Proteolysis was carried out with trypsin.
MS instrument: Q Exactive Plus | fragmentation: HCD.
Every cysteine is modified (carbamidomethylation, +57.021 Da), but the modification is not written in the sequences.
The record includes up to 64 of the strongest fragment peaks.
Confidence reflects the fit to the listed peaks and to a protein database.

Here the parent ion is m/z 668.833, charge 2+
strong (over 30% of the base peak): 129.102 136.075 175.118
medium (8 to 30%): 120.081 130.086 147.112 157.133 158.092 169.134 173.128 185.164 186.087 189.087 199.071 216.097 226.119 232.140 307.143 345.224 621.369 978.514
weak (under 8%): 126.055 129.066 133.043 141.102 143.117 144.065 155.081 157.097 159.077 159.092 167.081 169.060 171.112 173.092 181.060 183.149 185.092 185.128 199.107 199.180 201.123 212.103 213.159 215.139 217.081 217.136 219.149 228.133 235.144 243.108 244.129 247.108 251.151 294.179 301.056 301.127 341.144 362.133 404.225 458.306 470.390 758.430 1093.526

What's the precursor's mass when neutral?
Taking the proton mass 1.00728 off the m/z and then multiplying by 2 gives 1335.651 Da.

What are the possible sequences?
DKDGYHYILGR
ID confidence: high
Alternatives: none close

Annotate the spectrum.
136.08 -> immonium Y; 175.12 -> y1; 621.37 -> y5; 978.51 -> y8; 226.12 -> b2-H2O; 345.22 -> y3; 232.14 -> y2; 158.09 -> y1-NH3; 1093.53 -> y9; 244.13 -> b2; 341.14 -> b3-H2O; 758.43 -> y6; 458.31 -> y4

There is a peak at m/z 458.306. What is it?
The peak at m/z 458.306 belongs to y4, i.e. the last 4 residues (ILGR), charge 1+.

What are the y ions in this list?
y1, y2, y3, y4, y5, y6, y8 and y9.

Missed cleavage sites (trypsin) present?
Yes, 1; the enzyme did not cut after K2.